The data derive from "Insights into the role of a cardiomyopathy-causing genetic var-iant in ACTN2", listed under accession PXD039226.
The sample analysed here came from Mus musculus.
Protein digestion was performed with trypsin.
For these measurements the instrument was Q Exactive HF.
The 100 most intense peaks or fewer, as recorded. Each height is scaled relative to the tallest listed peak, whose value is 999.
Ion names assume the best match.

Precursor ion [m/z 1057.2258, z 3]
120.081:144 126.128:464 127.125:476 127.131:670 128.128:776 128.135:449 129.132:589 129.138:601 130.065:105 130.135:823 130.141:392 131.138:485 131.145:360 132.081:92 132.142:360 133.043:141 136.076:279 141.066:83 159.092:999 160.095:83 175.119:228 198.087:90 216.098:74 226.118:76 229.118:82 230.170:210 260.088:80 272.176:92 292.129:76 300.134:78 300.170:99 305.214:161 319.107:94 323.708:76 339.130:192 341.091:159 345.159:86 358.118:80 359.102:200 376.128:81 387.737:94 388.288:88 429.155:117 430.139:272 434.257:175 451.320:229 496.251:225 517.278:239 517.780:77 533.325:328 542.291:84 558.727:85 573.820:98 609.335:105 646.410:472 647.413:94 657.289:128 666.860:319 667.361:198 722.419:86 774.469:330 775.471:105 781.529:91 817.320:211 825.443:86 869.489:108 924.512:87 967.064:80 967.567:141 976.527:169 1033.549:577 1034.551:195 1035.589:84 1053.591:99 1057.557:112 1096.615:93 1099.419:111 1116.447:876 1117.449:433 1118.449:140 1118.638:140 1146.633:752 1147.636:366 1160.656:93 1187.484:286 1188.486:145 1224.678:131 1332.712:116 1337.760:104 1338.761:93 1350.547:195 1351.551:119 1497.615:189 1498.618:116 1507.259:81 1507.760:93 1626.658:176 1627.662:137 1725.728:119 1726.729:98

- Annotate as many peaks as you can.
  m/z 130.135: tag reporter
m/z 128.128: tag reporter
m/z 127.131: tag reporter
m/z 129.138: tag reporter
m/z 129.132: tag reporter
m/z 131.138: tag reporter
m/z 127.125: tag reporter
m/z 126.128: tag reporter
m/z 128.135: tag reporter
m/z 130.141: tag reporter
m/z 131.145: tag reporter
m/z 132.142: tag reporter
m/z 136.076: Imm-Y
m/z 430.139: b(4)-NH3
m/z 175.119: y(1)
m/z 496.251: y(4)
m/z 359.102: b(3)-NH3
m/z 305.214: intact tag
m/z 120.081: Imm-F
m/z 967.567: y(13)++ 13C
m/z 133.043: Imm-C(cam)
m/z 1224.678: y(10)
m/z 429.155: b(4)-H2O
m/z 869.489: y(7)
m/z 609.335: y(5)
m/z 1337.760: y(11)
m/z 1096.615: y(9)
m/z 1338.761: y(11) 13C
m/z 198.087: b(2)-H2O
m/z 722.419: y(6)
m/z 376.128: b(3)
m/z 358.118: b(3)-H2O
m/z 967.064: y(13)++
m/z 216.098: b(2)

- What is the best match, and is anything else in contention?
  QSC(+57.02)ALYQTLGDYK(+304.21)LQNLFLIGYTR 99%